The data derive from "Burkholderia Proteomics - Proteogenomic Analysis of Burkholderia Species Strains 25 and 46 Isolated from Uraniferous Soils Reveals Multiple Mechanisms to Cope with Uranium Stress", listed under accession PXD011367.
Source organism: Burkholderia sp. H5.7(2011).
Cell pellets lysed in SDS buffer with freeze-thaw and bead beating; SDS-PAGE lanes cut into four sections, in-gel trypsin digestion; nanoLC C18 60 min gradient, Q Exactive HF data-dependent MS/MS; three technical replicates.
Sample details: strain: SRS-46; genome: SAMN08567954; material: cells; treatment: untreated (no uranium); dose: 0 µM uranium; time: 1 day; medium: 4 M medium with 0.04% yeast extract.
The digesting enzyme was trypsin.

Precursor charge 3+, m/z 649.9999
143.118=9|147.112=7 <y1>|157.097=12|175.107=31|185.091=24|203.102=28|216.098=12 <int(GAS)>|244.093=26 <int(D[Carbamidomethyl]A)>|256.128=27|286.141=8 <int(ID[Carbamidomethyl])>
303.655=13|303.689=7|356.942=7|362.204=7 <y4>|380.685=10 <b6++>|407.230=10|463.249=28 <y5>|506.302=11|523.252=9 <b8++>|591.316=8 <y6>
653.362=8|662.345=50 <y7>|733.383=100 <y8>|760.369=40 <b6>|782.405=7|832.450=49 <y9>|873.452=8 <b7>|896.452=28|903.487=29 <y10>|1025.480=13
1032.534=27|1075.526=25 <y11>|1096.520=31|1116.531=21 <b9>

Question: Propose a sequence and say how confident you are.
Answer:
1. M[Oxidation]NKQELID[Carbamidomethyl]AVAAQTGASK (confidence 90%)